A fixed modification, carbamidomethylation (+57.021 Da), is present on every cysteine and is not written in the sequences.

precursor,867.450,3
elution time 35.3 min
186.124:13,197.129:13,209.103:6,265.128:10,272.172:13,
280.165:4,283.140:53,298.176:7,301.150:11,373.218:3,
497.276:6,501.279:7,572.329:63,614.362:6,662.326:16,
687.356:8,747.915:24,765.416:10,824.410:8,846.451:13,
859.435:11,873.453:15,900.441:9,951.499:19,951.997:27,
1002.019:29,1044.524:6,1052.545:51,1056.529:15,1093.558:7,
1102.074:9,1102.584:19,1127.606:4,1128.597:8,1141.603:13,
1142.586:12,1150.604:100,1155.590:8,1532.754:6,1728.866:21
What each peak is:
572.329 → y4
687.356 → y5
765.416 → y12^2+
873.453 → y14^2+
951.499 → y16^2+
1002.019 → y17^2+
1052.545 → y18^2+
1102.074 → y19^2+
1150.604 → y20^2+
301.150 → b3
497.276 → b5
1728.866 → y14-NH3
1093.558 → y19-NH3^2+
1141.603 → y20-H2O^2+
283.140 → b3-H2O
186.124 → int. GK
197.129 → int. PV
280.165 → int. PVT-H2O
298.176 → int. PVT
951.997 → y16^2+ M+1
1102.584 → y19^2+ M+1
Potential peptides:
- N(deam)GKPVTTGVSETVFLPREDHLFR: strong
PTMs: deamidation on N1; Chemical formula: C116H182N32O36; Backbone bonds with an ion: 9 of 22; Source protein: HLA class II histocompatibility antigen, DR alpha chain (HLA-DRA, P01903); Position in protein: 149-171; Taxon: Homo sapiens; Residues whose order the peaks leave open: N1-K3, G8-V9, S10-E11, T12-E18, H20-R23

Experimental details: Taxonomy: Homo sapiens. Sample details: material: lung tissue; clinical group: lung squamous cell carcinoma tumor; method: label-free LC-MS/MS, Q Exactive, basic reversed-phase fractionation; fraction: bRPLC fraction 12. For digestion, trypsin was used. Fragmentation was carried out by HCD.